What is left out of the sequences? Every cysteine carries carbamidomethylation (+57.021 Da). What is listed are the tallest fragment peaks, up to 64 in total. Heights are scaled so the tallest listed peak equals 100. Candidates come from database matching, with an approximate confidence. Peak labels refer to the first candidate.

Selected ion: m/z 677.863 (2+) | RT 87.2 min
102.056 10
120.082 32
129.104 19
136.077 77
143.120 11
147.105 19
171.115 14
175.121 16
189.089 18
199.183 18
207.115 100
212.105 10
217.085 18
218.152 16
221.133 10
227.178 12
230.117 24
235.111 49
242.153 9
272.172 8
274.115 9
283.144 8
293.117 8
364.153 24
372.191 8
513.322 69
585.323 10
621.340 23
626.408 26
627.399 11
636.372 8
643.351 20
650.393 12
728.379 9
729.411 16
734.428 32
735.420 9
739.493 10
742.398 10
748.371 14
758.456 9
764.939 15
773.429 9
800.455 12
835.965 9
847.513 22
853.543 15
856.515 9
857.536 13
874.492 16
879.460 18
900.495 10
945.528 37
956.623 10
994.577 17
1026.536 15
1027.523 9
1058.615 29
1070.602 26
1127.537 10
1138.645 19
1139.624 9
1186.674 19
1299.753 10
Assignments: y1 +R (175.121), y5 (643.351), y6 +V (742.398), y7 +H (879.460), y8 +F (1026.536), b2 +TQ (230.117), b2-H2O (212.105), E immonium (102.056), F immonium (120.082)
Likeliest peptide: TQVFHVPLEER 60%

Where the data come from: The sample was obtained from Homo sapiens. Sample details: strain: HK-2; material: cells. enzyme=trypsin. The fragmentation method was HCD, and the measurements were made on Q Exactive.